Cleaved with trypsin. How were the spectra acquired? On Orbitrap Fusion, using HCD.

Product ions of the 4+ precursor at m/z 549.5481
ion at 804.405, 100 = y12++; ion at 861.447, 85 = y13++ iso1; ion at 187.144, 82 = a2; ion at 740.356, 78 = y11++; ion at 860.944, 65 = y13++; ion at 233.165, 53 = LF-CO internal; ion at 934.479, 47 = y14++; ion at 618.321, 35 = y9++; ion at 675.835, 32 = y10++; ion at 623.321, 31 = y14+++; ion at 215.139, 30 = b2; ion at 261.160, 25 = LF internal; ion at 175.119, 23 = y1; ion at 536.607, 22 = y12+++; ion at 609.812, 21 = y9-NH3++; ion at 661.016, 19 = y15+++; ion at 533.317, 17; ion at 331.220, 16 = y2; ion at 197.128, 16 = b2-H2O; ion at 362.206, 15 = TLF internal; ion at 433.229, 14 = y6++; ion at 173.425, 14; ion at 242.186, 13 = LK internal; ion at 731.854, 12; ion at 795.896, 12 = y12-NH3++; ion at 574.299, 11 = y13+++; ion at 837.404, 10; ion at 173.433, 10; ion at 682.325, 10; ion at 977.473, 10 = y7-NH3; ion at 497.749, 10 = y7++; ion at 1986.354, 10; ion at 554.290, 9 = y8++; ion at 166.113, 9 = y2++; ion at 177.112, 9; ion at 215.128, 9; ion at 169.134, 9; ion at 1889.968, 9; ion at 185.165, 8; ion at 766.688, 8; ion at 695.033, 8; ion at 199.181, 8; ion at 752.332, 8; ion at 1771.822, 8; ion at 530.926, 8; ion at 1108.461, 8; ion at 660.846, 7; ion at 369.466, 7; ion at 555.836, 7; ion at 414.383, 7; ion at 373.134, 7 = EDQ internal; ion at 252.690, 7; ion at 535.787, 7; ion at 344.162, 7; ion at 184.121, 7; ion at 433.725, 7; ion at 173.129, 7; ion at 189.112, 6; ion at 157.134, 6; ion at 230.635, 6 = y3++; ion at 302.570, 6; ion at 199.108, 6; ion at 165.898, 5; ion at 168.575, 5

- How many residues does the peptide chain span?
  A total of 17 residues.

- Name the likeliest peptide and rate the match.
  * ITLFLKEDQLEYLEERR | 0.99